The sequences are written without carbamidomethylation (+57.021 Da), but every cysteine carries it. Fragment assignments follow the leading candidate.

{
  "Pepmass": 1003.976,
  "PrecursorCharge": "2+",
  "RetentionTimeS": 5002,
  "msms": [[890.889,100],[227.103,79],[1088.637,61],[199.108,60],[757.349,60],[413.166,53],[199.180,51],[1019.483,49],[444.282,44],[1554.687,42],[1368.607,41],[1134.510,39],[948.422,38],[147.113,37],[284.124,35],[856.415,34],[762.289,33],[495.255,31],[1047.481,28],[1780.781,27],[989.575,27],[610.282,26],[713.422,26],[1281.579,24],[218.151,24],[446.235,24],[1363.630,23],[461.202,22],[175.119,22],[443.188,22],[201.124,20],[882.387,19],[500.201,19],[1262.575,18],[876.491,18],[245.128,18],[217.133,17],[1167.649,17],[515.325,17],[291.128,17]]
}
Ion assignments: 147.113: y1, 199.108: int PE-CO, 199.180: a2, 201.124: y2-NH3, 218.151: y2, 227.103: int PE, 284.124: int PEG, 413.166: int PEGE, 495.255: y4, 500.201: int PEGES, 610.282: y5, 757.349: y6, 856.415: y7, 882.387: y15-NH3++, 890.889: y15++, 1019.483: y8, 1134.510: y9, 1281.579: y10, 1368.607: y11, 1554.687: y13, 1780.781: y15
Peptide call: LIPEGESFDYVFDNYAK
Posterior probability: 0.99
Other candidates: n/a
Chemical formula: C94H131N19O30
Calculated monoisotopic mass: 2005.9309 Da
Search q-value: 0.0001
Protein: mRNA binding protein (Esi_0007_0148, D8LRS9)
Location: 75-91

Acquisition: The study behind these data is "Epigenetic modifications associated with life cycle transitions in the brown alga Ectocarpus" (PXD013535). The specimen is from Ectocarpus siliculosus. Sample conditions: strain: Ec32; material: histones from isolated nuclei; extract: acid-extracted histones, SDS-PAGE gel band, protease digest. Protein cleavage by trypsin. These are HCD spectra acquired on Q Exactive HF-X.